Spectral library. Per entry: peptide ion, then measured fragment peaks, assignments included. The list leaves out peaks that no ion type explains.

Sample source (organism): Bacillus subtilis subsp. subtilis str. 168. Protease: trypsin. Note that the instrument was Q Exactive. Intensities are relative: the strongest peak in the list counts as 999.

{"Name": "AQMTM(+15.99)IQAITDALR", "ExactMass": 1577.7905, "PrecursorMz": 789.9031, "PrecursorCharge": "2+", "peaks": {"175.119": [171, "y1"],"183.077": [220, "b2-NH3"],"200.103": [999, "b2"],"242.152": [79, "IQ internal"],"249.091": [101, "TM(+15.99) internal"],"300.153": [193, "DAL internal"],"359.237": [93, "y3"],"380.132": [105, "MTM(+15.99) internal"],"575.314": [273, "y5"],"759.436": [338, "y7"],"887.492": [501, "y8"],"1000.581": [198, "y9"],"1184.669": [181, "y11-CH4SO"]}}
Confidence in the match: 95%

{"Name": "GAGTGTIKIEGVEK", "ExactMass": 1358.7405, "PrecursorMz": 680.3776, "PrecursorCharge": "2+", "peaks": {"101.072": [183, "a2"],"129.066": [287, "b2"],"129.102": [999, "y1-H2O"],"130.086": [523, "y1-NH3"],"131.081": [146, "GT-CO internal"],"147.113": [909, "y1"],"157.097": [91, "GV internal"],"159.077": [150, "GT internal"],"186.087": [208, "b3"],"258.146": [531, "y2-H2O"],"276.155": [425, "y2"],"287.136": [111, "b4"],"326.144": [137, "b5-H2O"],"427.193": [258, "b6-H2O"],"432.241": [322, "y4"],"540.274": [185, "b7-H2O"],"561.285": [239, "y5"],"616.343": [248, "y12++"],"674.366": [324, "y6"],"802.465": [489, "y7"],"915.550": [253, "y8"],"1073.612": [230, "y10"],"1084.602": [210, "b12"],"1174.664": [97, "y11"],"1231.676": [163, "y12"],"1359.738": [748, "precursor"]}}
Confidence in the match: 99%

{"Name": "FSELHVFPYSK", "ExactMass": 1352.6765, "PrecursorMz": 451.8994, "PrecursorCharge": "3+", "peaks": {"110.072": [167, "immonium H"],"120.081": [999, "immonium F"],"129.102": [71, "y1-H2O"],"130.087": [52, "y1-NH3"],"136.076": [34, "immonium Y"],"147.113": [67, "y1"],"189.087": [20, "SE-CO internal"],"207.112": [39, "a2"],"216.135": [13, "y2-H2O"],"217.081": [31, "SE internal"],"234.145": [87, "y2"],"235.107": [14, "b2"],"237.135": [22, "HV internal"],"362.182": [11, "ELH-H2O internal"],"380.192": [13, "ELH internal"],"439.232": [54, "y7++"],"467.226": [28, "SELH internal"],"494.259": [77, "y4"],"641.329": [65, "y5"],"713.359": [37, "b6"],"740.396": [26, "y6"],"877.462": [21, "y7"]}}
Confidence in the match: 99%

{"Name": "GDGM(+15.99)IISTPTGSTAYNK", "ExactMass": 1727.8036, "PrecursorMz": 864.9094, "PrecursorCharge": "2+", "peaks": {"129.103": [999, "y1-H2O"],"136.076": [89, "immonium Y"],"147.114": [76, "y1"],"230.079": [42, "b3"],"261.156": [36, "y2"],"377.113": [119, "b4"],"426.199": [117, "b5-CH4SO"],"462.204": [79, "a5"],"490.196": [108, "b5"],"938.466": [204, "y9"],"1039.489": [111, "y10"],"1108.520": [44, "y11-H2O"],"1126.540": [268, "y11"],"1239.617": [188, "y12"]}}
Confidence in the match: 99%

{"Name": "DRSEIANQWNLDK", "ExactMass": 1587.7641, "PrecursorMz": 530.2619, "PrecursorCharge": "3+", "peaks": {"102.055": [86, "immonium E"],"129.102": [616, "y1-H2O"],"130.086": [494, "y1-NH3"],"147.113": [814, "y1"],"159.091": [491, "immonium W"],"186.088": [135, "AN internal"],"200.138": [216, "NL-CO internal"],"228.135": [182, "NL internal"],"243.109": [165, "NQ internal"],"262.140": [639, "y2"],"375.222": [168, "y3"],"488.210": [999, "b4"],"489.268": [271, "y4"],"601.294": [668, "b5"],"644.337": [207, "a6"],"672.332": [455, "b6"],"675.344": [473, "y5"],"786.376": [113, "b7"]}}
Confidence in the match: 99%

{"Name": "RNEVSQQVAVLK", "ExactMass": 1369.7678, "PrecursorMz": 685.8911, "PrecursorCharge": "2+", "peaks": {"101.071": [56, "immonium Q"],"102.056": [13, "immonium E"],"129.102": [661, "y1-H2O"],"130.086": [507, "y1-NH3"],"143.118": [156, "VA-CO internal"],"147.113": [999, "y1"],"171.113": [229, "VA internal"],"185.165": [31, "VL-CO internal"],"213.161": [20, "VL internal"],"216.099": [53, "SQ internal"],"242.187": [125, "y2-H2O"],"257.124": [21, "QQ internal"],"260.197": [906, "y2"],"270.183": [44, "VAV internal"],"271.151": [23, "b2"],"299.170": [20, "QVA internal"],"344.155": [32, "SQQ internal"],"348.675": [35, "b6-H2O++"],"357.678": [39, "b6++"],"359.266": [184, "y3"],"400.199": [71, "b3"],"413.196": [29, "b7-NH3++"],"430.303": [192, "y4"],"443.225": [20, "VSQQ internal"],"462.729": [13, "b8-NH3++"],"499.265": [146, "b4"],"529.365": [16, "y5"],"586.295": [53, "b5"],"657.423": [11, "y6"],"714.352": [126, "b6"],"825.394": [26, "b7-NH3"],"842.411": [754, "b7"],"872.506": [13, "y8"],"913.484": [151, "a8"],"924.456": [25, "b8-NH3"],"941.480": [447, "b8"],"984.519": [67, "a9"],"995.476": [15, "b9-NH3"],"1012.527": [732, "b9"],"1083.606": [330, "y10-NH3"],"1094.545": [37, "b10-NH3"],"1111.600": [618, "b10"],"1196.654": [148, "y11-H2O"],"1224.677": [280, "b11"],"1370.781": [925, "precursor"]}}
Confidence in the match: 99%